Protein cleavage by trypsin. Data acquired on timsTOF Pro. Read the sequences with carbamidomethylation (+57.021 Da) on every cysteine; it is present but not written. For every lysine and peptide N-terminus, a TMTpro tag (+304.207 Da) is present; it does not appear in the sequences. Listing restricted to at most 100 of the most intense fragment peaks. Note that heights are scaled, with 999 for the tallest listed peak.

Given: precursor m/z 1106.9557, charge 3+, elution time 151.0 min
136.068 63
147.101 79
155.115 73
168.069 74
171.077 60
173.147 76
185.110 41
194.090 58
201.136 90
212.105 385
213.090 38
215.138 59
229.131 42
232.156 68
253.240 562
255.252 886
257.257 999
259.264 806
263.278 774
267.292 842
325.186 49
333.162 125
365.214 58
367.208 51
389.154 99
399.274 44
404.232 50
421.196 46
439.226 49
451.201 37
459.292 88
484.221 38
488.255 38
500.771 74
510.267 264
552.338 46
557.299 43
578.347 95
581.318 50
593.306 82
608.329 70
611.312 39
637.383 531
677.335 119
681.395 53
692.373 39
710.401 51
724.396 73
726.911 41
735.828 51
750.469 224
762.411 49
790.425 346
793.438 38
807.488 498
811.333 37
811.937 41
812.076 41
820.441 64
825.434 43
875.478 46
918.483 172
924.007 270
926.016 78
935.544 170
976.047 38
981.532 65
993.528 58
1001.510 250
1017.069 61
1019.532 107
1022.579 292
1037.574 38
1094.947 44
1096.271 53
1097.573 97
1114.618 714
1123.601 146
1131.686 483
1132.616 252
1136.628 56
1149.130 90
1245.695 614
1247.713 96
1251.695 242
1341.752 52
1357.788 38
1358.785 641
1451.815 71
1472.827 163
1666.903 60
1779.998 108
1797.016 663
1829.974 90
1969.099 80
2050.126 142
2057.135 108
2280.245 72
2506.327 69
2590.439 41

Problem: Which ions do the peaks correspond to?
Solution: y3 +ADK (637.383), y4 +L (750.469), y5 +G (807.488), y6 +Q (935.544), y7 +S (1022.579), y9 +QT (1251.695), y11 +TV (1451.815), y14^2 +NIA (875.478), y15^2 +P (924.007), y17^2 +IN (1037.574), b3 +EEN (677.335), b4 +I (790.425), b5 +Q (918.483), b6 +T (1019.532), b7 +L (1132.616), b8 +L (1245.695), b9 +I (1358.785), b10 +N (1472.827), b13 +PNI (1797.016), b15 +AT (1969.099), y15-NH3 (1829.974), y17-NH3 (2057.135), b6-H2O (1001.510), b7-H2O (1114.618), b9-NH3 (1341.752), b12-NH3 (1666.903), b13-NH3 (1779.998), b16-H2O (2050.126), b18-NH3 (2280.245), int(TL) (215.138), int(INP) (325.186), int(INPN) (439.226)

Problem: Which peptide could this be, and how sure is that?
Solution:
- EENIQTLLINPNIATVQTSQGLADK | 99%

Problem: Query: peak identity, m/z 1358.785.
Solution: The ion observed at m/z 1358.785 is b9. It represents the first 9 residues (EENIQTLLI), charge 1+.

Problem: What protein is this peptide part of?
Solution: Multifunctional protein CAD (Cad, A0A9J7GDP4), residues 425 to 449; it is shared, with other genes numbering 1.

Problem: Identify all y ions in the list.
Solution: y3, y4, y5, y6, y7, y9, y11, y14, y15 and y17.

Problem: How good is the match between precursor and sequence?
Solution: The calculated value is m/z 1106.9515, and the resulting error is +3.8 ppm.